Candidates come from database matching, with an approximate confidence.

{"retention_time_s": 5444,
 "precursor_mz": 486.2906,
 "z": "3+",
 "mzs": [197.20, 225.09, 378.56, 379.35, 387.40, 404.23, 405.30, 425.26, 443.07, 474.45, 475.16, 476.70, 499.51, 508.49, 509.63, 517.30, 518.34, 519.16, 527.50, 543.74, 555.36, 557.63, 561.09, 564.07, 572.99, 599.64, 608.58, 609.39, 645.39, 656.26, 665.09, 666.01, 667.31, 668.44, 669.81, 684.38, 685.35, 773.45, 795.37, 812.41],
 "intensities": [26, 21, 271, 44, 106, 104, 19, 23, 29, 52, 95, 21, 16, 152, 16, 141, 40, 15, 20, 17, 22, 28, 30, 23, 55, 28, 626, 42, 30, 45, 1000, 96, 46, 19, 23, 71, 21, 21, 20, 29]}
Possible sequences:
- KLAEIEQKLTQR - 0.90
PTMs: none; Monoisotopic mass: 1455.8409 Da; Precursor error: +6.2 ppm; Bonds covered: 9 of 11; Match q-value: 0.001; Residues whose order the peaks leave open: T10-R12
Annotated peaks:
378.56,y6-H2O^2 or y6-NH3^2
387.40,y6^2
404.23,y3
405.30,y3 iso1
425.26,b4-NH3
508.49,y8^2
517.30,y4
527.50,b9^2
555.36,b5
572.99,y9^2
608.58,y10^2
645.39,y5
665.09,y11^2
667.31,b6-NH3
668.44,b6-NH3 iso1
684.38,b6
685.35,b6 iso1
773.45,y6
795.37,b7-NH3
812.41,b7

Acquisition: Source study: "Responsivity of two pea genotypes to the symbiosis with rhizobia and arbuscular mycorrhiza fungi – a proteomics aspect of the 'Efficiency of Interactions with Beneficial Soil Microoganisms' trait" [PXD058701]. Derived from Lathyrus oleraceus. The study compares root proteome responses of a highly symbiotically responsive pea genotype (k-8274) and a low-responsive genotype (k-3358) grown in non-sterile soil. Plants were left uninoculated, given mineral nitrogen, inoculated with rhizobia, or co-inoculated with rhizobia and arbuscular mycorrhizal fungi, and roots were harvested after four weeks. This deposit holds only a subset of runs (control and rhizobia plus AMF). The sample: strain: k-8274 (cv. Vendevil, highly responsive); material: root; treatment: Rhizobium leguminosarum bv. viciae RCAM 1026 + arbuscular mycorrhizal fungi; time: 4 weeks growth; medium: non-sterile soil. Enzyme used for proteolysis: trypsin. Run on LTQ Orbitrap, fragmented with CID. Fragment masses are of low resolution, good to about 0.5 m/z.